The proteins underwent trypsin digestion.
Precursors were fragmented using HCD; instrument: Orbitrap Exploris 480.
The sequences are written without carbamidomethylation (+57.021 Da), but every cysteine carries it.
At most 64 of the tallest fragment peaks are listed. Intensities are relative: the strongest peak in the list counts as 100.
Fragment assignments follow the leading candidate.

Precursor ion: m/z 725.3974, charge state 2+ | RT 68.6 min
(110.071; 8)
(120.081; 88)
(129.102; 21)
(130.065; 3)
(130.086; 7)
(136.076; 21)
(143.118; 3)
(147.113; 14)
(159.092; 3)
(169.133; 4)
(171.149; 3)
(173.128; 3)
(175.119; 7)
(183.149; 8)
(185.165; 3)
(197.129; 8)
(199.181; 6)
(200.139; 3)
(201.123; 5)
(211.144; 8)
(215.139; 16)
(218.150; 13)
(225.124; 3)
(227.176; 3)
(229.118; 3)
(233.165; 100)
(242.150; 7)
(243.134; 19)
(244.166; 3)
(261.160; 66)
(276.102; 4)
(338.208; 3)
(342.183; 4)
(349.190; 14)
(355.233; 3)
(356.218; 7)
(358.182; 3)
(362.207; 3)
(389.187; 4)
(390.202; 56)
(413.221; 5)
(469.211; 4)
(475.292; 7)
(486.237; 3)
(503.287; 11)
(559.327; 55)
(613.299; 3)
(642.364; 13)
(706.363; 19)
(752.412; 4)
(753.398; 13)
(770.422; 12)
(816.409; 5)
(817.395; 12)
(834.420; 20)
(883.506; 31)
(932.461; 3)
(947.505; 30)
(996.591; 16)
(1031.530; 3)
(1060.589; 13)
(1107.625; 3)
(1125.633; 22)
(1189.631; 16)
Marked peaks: 120.081 (imm. F), 129.102 (y1-H2O), 130.086 (y1-NH3), 147.113 (y1), 183.149 (internal-PL-CO), 199.181 (internal-II-CO), 200.139 (y2-H2O), 201.123 (y2-NH3), 211.144 (internal-PL), 215.139 (internal-LE-CO), 218.150 (y2), 225.124 (internal-LE-H2O), 227.176 (internal-II), 233.165 (a2), 242.150 (internal-IQ), 243.134 (internal-LE), 261.160 (b2), 276.102 (internal-QM[Oxidation]), 338.208 (internal-LEI-H2O), 342.183 (internal-PLM), 349.190 (y3), 355.233 (internal-IIQ), 356.218 (internal-LEI), 358.182 (internal-M[Oxidation]PL), 362.207 (a3), 389.187 (internal-IQM[Oxidation]), 390.202 (b3), 413.221 (internal-PLMA), 475.292 (a4), 486.237 (internal-IQM[Oxidation]P), 503.287 (b4), 559.327 (y5), 642.364 (y6-CH4SO), 706.363 (y6), 770.422 (y7-CH4SO), 817.395 (y7-NH3), 834.420 (y7), 883.506 (y8-CH4SO), 947.505 (y8), 996.591 (y9-CH4SO), 1060.589 (y9), 1125.633 (y10-CH4SO), 1189.631 (y10)
Shortlist: {"FLEIIQM[Oxidation]PLMAK": "confident"}
Mods: oxidation on M7
Mass error: +2.1 ppm
Explained intensity: 88%
Backbone bonds with an ion: 9 of 11
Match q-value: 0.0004
Precursor neutral mass: 1448.780 Da